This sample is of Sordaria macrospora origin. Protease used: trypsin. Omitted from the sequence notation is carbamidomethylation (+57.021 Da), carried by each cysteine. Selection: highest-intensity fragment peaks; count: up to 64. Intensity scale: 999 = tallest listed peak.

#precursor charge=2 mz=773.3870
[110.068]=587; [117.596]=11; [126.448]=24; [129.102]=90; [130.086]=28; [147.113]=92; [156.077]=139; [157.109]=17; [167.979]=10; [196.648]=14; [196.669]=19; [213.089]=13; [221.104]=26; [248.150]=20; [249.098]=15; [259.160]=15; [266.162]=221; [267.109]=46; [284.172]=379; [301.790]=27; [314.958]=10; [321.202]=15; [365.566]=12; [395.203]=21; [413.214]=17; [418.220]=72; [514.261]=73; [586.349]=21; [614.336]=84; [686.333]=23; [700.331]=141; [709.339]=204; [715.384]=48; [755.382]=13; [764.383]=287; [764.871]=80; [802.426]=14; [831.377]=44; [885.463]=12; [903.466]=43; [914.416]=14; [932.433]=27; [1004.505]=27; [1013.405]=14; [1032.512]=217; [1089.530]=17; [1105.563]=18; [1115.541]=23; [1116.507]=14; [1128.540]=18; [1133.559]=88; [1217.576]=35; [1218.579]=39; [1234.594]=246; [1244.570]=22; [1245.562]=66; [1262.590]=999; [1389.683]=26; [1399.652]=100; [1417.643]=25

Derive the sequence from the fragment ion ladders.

Converting the precursor at m/z 773.3870 (2+) to neutral mass gives 1544.759 Da.

y series read C-terminus first; origin at water plus a proton (19.018):
y1 147.113: +128.095 = K
y2 284.172: +137.059 = H
y3 413.214: +129.042 = E
y4 514.261: +101.047 = T
y? 831.377: +317.116 = possibly M + W (order not shown)
y? 932.433: +101.056 = T
y? 1128.540: +196.107 = possibly P + V (order not shown)
Remaining mass between the last y ion and MH+: 417.23 = an unassigned stretch

b ions read from the N-terminal end; the starting point is a proton (1.007):
b? 418.220: +417.213 = an unassigned stretch
b? 614.336: +196.116 = possibly P + V (order not shown)
b? 715.384: +101.048 = T
b? 802.426: +87.042 = S
b? 903.466: +101.040 = T
b? 1032.512: +129.046 = E
b? 1133.559: +101.047 = T
b? 1262.590: +129.031 = E
b? 1399.652: +137.062 = H
MH+ less water exceeds the last b ion by 128.10, corresponding to K

These steps get as far as <gap 417.213><gap 196.116>TSTETEHK, leaving the gaps open.

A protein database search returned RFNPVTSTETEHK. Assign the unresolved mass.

RFN accounts for the 417.213 gap (calc. 417.212).
PV accounts for the 196.116 gap (calc. 196.121).
Calculated mass 1544.758 Da; observed 1544.759 Da.

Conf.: almost certain, 99%
Peaks accounted for: 147.113 is y1 +K; 284.172 is y2 +H; 413.214 is y3 +E; 514.261 is y4 +T; 831.377 is y7 +STE; 932.433 is y8 +T; 1128.540 is y10 +PV; 1389.683 is y12 +FN; 418.220 is b3 +RFN; 614.336 is b5 +PV; 715.384 is b6 +T; 802.426 is b7 +S; 903.466 is b8 +T; 1032.512 is b9 +E; 1133.559 is b10 +T; 1262.590 is b11 +E; 1399.652 is b12 +H; 700.331 is b12²⁺; 129.102 is y1-H2O; 130.086 is y1-NH3; 266.162 is y2-H2O; 395.203 is y3-H2O; 914.416 is y8-H2O; 686.333 is y12-H2O²⁺; 885.463 is b8-H2O; 1115.541 is b10-H2O; 1244.570 is b11-H2O; 1245.562 is b11-NH3; 586.349 is a5; 1105.563 is a10; 764.383 is prec-H2O²⁺; 764.871 is prec-NH3²⁺; 249.098 is internal EH-H2O; 267.109 is internal EH